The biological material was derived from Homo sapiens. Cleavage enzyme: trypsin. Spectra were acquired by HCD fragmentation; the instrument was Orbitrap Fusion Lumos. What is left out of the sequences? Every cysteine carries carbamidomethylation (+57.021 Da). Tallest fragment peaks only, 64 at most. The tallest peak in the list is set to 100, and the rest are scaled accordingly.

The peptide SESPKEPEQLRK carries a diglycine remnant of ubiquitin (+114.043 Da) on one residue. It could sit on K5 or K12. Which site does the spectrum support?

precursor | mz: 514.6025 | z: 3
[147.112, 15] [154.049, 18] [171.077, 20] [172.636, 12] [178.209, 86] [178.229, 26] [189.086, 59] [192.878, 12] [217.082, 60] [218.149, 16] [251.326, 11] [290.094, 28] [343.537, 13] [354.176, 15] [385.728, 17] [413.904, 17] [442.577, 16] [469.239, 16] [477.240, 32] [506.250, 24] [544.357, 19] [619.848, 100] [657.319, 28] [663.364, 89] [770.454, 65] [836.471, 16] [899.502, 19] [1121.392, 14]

The modification sits at K5, so the peptide is SESPK[GG]EPEQLRK. The observation of y4 at 544.357, y6 at 770.454 and y7 at 899.502 is consistent with K5 and inconsistent with K12.

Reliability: 99%
Assignments: {"y1": 147.112, "y4": 544.357, "y6": 770.454, "y6^2": 385.728, "y7": 899.502, "y9^2": 619.848, "y10^2": 663.364, "y10^3": 442.577, "b2": 217.082, "a2": 189.086, "PK[GG]E internal": 469.239}